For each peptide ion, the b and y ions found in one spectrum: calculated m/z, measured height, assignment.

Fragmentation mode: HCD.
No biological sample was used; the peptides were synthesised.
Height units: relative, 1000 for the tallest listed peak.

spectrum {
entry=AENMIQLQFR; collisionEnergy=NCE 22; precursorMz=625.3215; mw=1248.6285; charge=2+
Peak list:
175.119|111 (y1)
201.087|218 (b2)
315.130|384 (b3)
322.187|262 (y2)
402.740|23 (y6++)
446.170|318 (b4)
450.246|310 (y3)
468.260|13 (y7++)
525.282|312 (y8++)
559.254|269 (b5)
563.330|395 (y4)
589.803|32 (y9++)
687.313|101 (b6)
691.389|1000 (y5)
800.397|122 (b7)
804.473|672 (y6)
928.456|85 (b8)
935.513|186 (y7)
1049.556|280 (y8)
1075.524|30 (b9)
}

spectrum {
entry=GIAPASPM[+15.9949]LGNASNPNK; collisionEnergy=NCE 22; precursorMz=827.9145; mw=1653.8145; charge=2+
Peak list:
147.113|3 (y1)
171.113|21 (b2)
242.150|29 (b3)
261.156|2 (y2)
339.203|7 (b4)
358.208|40 (y3)
410.240|19 (b5)
472.251|10 (y4)
497.272|69 (b6)
559.283|9 (y5)
579.782|33 (y11++)
594.325|2 (b7)
623.298|27 (y12++)
630.321|7 (y6)
658.817|2 (y13++)
707.343|1000 (y14++)
741.360|5 (b8)
742.862|293 (y15++)
744.363|6 (y7)
799.404|2 (y16++)
801.385|20 (y8)
854.444|10 (b9)
911.466|3 (b10)
914.469|10 (y9)
1025.508|4 (b11)
1061.504|4 (y10)
1096.546|6 (b12)
1158.557|142 (y11)
1183.578|6 (b13)
1245.589|47 (y12)
1297.620|20 (b14)
1316.626|14 (y13)
1413.679|58 (y14)
1484.716|4 (y15)
1508.716|2 (b16)
}

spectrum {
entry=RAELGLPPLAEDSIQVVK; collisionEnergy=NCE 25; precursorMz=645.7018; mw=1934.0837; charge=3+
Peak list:
147.113|46 (y1)
173.128|4 (y3++)
246.181|29 (y2)
320.692|17 (b6++)
345.250|18 (y3)
369.219|250 (b7++)
417.745|142 (b8++)
470.272|5 (b4)
473.308|37 (y4)
474.287|62 (b9++)
494.769|14 (y9++)
509.806|56 (b10++)
527.294|62 (b5)
574.327|14 (b11++)
586.392|16 (y5)
599.838|33 (y11++)
631.841|4 (b12++)
640.378|924 (b6)
648.364|1000 (y12++)
673.424|42 (y6)
675.357|13 (b13++)
737.430|14 (b7)
788.451|86 (y7)
795.928|19 (b15++)
845.462|48 (b16++)
894.996|18 (b17++)
917.494|142 (y8)
947.567|62 (b9)
988.531|177 (y9)
1018.604|24 (b10)
1101.615|52 (y10)
1198.668|155 (y11)
1295.721|23 (y12)
}

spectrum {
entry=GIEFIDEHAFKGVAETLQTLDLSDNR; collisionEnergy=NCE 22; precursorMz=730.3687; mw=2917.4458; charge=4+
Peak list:
171.113|114 (b2)
175.119|35 (y1)
289.162|109 (y2)
300.155|53 (b3)
404.189|144 (y3)
416.712|55 (y7++)
447.224|25 (b4)
467.235|66 (y8++)
491.221|413 (y4)
531.265|148 (y9++)
582.290|51 (b16+++)
587.807|25 (y10++)
604.305|240 (y5)
619.984|42 (b17+++)
662.670|97 (b18+++)
696.353|345 (b19+++)
702.852|36 (y12++)
719.332|1000 (y6)
722.367|193 (b13++)
772.390|43 (b21+++)
810.085|29 (b22+++)
822.407|60 (b15++)
832.416|231 (y7)
872.931|236 (b16++)
915.452|66 (b25+++)
916.787|43 (y24+++)
929.473|273 (b17++)
933.464|280 (y8)
993.502|265 (b18++)
1044.026|184 (b19++)
1061.522|70 (y9)
1158.081|156 (b21++)
}

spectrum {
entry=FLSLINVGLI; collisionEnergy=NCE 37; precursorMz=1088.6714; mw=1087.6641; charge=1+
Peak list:
132.102|42 (y1)
245.186|79 (y2)
261.160|1000 (b2)
348.192|753 (b3)
461.276|147 (b4)
}

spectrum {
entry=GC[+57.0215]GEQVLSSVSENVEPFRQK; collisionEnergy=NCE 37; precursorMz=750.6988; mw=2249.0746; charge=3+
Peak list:
147.113|137 (y1)
218.059|386 (b2)
275.081|153 (b3)
275.171|48 (y2)
338.200|42 (y5++)
404.123|110 (b4)
431.272|67 (y3)
578.341|55 (y4)
617.315|62 (y10++)
631.250|43 (b6)
675.394|1000 (y5)
710.365|83 (y12++)
744.334|48 (b7)
753.881|134 (y13++)
804.436|438 (y6)
810.423|167 (y14++)
859.957|51 (y15++)
903.505|179 (y7)
988.508|38 (y17++)
1017.548|285 (y8)
1146.590|152 (y9)
1233.622|451 (y10)
1332.691|111 (y11)
1419.723|135 (y12)
1506.755|169 (y13)
1619.839|83 (y14)
}

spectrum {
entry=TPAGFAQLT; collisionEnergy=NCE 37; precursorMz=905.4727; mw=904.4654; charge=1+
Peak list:
120.066|128 (y1)
199.108|553 (b2)
233.150|66 (y2)
270.145|491 (b3)
327.166|1000 (b4)
474.235|490 (b5)
545.272|373 (b6)
673.330|145 (b7)
786.414|22 (b8)
804.425|18 (y8)
}

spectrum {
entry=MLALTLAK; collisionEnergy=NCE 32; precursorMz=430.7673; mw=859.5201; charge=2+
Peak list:
147.113|167 (y1)
218.150|340 (y2)
245.132|341 (b2)
316.169|115 (b3)
331.234|259 (y3)
365.247|7 (y7++)
432.282|320 (y4)
545.366|237 (y5)
616.403|1000 (y6)
729.487|341 (y7)
}

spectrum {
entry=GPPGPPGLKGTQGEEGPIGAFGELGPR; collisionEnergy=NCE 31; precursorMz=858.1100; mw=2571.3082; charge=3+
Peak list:
155.081|815 (b2)
175.119|57 (y1)
252.134|157 (b3)
272.172|62 (y2)
309.156|290 (b4)
329.193|180 (y3)
388.208|21 (y7++)
406.208|124 (b5)
442.277|173 (y4)
503.261|37 (b6)
544.298|20 (b12++)
557.306|261 (y11++)
560.283|34 (b7)
571.320|44 (y5)
585.817|105 (y12++)
628.341|322 (y6)
637.330|42 (b14++)
650.338|16 (y13++)
673.367|107 (b8)
701.852|64 (b15++)
730.362|94 (b16++)
775.410|364 (y7)
778.889|63 (b17++)
801.462|49 (b9)
835.431|51 (b18++)
846.447|292 (y8)
899.460|21 (b20++)
903.468|1000 (y9)
950.482|45 (y19++)
959.531|42 (b11)
1016.552|151 (y10)
1035.534|37 (y21++)
1084.061|81 (y22++)
1087.589|60 (b12)
1113.605|299 (y11)
1132.587|421 (y23++)
1144.611|31 (b13)
1161.098|202 (y24++)
1170.627|354 (y12)
1209.624|746 (y25++)
1273.654|71 (b14)
1299.669|130 (y13)
1402.696|122 (b15)
1428.712|19 (y14)
1459.718|109 (b16)
1485.733|58 (y15)
}

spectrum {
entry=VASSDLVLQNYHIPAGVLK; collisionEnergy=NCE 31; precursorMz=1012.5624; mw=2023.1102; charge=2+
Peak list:
147.113|83 (y1)
171.113|81 (b2)
258.145|39 (b3)
260.197|125 (y2)
359.265|19 (y3)
416.287|68 (y4)
460.204|114 (b5)
487.324|34 (y5)
573.288|249 (b6)
584.377|1000 (y6)
620.346|32 (y11++)
672.356|103 (b7)
676.888|51 (y12++)
697.461|133 (y7)
726.422|30 (y13++)
769.404|155 (b14++)
782.964|38 (y14++)
785.440|44 (b8)
834.520|100 (y8)
840.478|18 (y15++)
883.994|11 (y16++)
913.499|35 (b9)
927.510|27 (y17++)
963.028|10 (y18++)
997.583|78 (y9)
1111.626|122 (y10)
1190.605|19 (b11)
1239.684|153 (y11)
1327.664|114 (b12)
1352.769|234 (y12)
1440.748|119 (b13)
1451.837|68 (y13)
1564.921|22 (y14)
1764.928|11 (b17)
}

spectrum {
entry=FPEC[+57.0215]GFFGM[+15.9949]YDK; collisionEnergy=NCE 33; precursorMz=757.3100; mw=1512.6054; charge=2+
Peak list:
147.113|290 (y1)
245.128|453 (b2)
262.140|364 (y2)
374.171|263 (b3)
425.203|274 (y3)
534.202|82 (b4)
570.728|55 (y9++)
572.238|102 (y4)
591.223|156 (b5)
629.260|397 (y5)
635.249|11 (y10++)
683.776|1000 (y11++)
738.292|160 (b6)
776.328|372 (y6)
885.360|47 (b7)
923.397|145 (y7)
942.381|100 (b8)
980.418|388 (y8)
1089.417|35 (b9)
1140.449|486 (y9)
1252.480|53 (b10)
1269.491|303 (y10)
1366.544|64 (y11)
1367.507|46 (b11)
}

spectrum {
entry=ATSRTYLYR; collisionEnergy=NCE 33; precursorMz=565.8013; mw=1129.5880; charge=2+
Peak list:
173.092|145 (b2)
175.119|1000 (y1)
338.182|96 (y2)
416.225|44 (b4)
451.266|59 (y3)
479.759|81 (y7++)
517.273|44 (b5)
530.283|48 (y8++)
614.330|122 (y4)
680.336|109 (b6)
715.377|211 (y5)
793.420|346 (b7)
956.484|376 (b8)
}

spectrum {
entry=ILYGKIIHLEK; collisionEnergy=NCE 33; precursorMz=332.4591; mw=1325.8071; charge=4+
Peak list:
147.113|747 (y1)
227.175|49 (b2)
263.653|158 (y4++)
276.155|358 (y2)
320.195|118 (y5++)
389.239|583 (y3)
390.239|143 (b3)
440.784|109 (y7++)
469.295|276 (y8++)
469.795|160 (b8++)
526.298|1000 (y4)
550.827|92 (y9++)
575.355|130 (b5)
607.369|50 (y10++)
639.382|867 (y5)
752.466|815 (y6)
880.561|65 (y7)
937.583|136 (y8)
938.582|130 (b8)
}